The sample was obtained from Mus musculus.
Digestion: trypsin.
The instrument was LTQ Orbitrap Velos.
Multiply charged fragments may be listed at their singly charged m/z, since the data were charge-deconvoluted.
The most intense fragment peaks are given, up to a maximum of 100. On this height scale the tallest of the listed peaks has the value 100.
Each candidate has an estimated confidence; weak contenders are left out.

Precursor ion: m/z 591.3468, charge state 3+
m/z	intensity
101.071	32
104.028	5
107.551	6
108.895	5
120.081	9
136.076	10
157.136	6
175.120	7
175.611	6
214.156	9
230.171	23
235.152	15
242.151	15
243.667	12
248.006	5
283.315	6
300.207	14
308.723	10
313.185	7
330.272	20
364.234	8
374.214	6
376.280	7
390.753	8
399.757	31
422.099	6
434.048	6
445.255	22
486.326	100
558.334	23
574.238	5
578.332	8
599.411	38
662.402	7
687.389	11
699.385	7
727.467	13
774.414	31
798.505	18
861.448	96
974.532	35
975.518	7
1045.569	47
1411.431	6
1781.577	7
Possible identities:
- K(tmt)QLQALSSELAQAR, probability 99%
Modifications: a TMT 6/10/11-plex tag on K1 | Formula: C73[13C]4H135N22[15N]O24 | Calculated monoisotopic mass: 1771.0155 Da | Matched intensity: 83% | Bonds covered: 11 of 13 | Source protein: Radixin (Rdx, P26043) | Measured neutral mass: 1771.019 Da | Residues the ladder does not order: K1-Q2, Q12-A13
Fragment assignments: y1 (175.120); y3 (374.214); y4 (445.255); y5 (558.334); y6 (687.389); y7 (774.414); y8 (861.448); y9 (974.532); y10 (1045.569); b2 (486.326); b2++ (243.667); b3 (599.411); b3++ (300.207); b4 (727.467); b4++ (364.234); b5 (798.505); b5++ (399.757); y13-NH3++ (699.385); b2-NH3++ (235.152); b5-H2O++ (390.753); a1 (330.272); internal QL-CO (214.156); internal QL (242.151); imm Q (101.071); tag ion (230.171)